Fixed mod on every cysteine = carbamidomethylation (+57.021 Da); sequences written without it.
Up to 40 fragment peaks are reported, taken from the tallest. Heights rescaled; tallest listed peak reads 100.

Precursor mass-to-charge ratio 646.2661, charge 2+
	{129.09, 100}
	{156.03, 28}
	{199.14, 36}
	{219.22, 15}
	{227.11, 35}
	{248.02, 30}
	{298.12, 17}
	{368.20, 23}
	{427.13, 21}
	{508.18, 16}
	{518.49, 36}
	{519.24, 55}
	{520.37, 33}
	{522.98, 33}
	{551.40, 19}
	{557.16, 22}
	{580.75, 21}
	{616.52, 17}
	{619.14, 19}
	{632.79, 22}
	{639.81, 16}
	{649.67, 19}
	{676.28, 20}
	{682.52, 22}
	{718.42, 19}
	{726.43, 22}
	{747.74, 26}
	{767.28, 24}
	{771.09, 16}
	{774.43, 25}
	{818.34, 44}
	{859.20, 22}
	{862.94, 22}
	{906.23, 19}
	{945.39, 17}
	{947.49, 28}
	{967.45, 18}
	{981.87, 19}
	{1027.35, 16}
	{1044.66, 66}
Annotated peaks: 156.03 y1+, 248.02 b2+, 519.24 y4+, 522.98 y9++, 818.34 y7+, 947.49 y8+, 1044.66 y9+
Ranked matches:
1. SCPEAEVFTDH (0.99)
Mods: only the fixed ones | Monoisotopic mass: 1290.5187 Da | Mass error: -0.8 ppm | Share of listed intensity explained: 26% | Cleavages seen: 5 of 10 | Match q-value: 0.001 | Protein: Isoform 4 of Band 4.1-like protein 5 (EPB41L5, Q9HCM4-4) | Protein's organism: Homo sapiens | Measured neutral mass: 1290.518 Da

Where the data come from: The sample originates from Homo sapiens. Experimental condition: strain: Huh7; material: cell lysate; treatment: immunoprecipitation with anti-PC4 antibody; extract: anti-PC4 immunoprecipitate. The enzyme used for digestion was trypsin. Instrument: Orbitrap Fusion (fragmentation by HCD). Fragment m/z values are accurate only to about 0.5.